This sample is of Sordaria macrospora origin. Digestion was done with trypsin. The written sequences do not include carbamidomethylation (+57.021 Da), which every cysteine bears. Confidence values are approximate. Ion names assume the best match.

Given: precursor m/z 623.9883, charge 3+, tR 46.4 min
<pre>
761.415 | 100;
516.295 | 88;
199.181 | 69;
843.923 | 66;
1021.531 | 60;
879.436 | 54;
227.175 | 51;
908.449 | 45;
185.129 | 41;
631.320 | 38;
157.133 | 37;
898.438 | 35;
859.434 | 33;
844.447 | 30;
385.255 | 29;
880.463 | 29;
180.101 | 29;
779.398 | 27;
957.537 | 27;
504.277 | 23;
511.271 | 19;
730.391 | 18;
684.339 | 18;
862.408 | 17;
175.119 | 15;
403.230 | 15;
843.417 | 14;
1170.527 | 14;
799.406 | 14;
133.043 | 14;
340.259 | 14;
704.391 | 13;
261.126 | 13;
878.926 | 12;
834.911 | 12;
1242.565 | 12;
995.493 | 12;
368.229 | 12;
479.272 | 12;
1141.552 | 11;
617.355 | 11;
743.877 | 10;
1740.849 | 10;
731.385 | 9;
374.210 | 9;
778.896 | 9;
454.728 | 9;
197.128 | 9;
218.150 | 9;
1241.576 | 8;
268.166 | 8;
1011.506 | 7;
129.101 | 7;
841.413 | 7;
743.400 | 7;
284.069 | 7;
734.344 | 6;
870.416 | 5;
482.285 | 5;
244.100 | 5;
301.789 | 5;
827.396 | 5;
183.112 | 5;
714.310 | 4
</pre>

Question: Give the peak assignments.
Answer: 175.119: y1 +R, 385.255: y3 +PL, 516.295: y4 +M, 631.320: y5 +D, 730.391: y6 +V, 859.434: y7 +E, 778.896: y14^2, 843.417: y15^2 +E, 878.926: y16^2 +A, 185.129: b2 +IA, 841.413: b8, 898.438: b9 +G, 368.229: y3-17, 1141.552: y10-17, 870.416: y16-17^2, 734.344: b14-18^2, 157.133: a2

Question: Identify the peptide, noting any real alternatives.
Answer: IAEAGRNEGIEVDMPLR
Estimated confidence: confident

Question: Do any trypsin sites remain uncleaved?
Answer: 1 in total, after R6.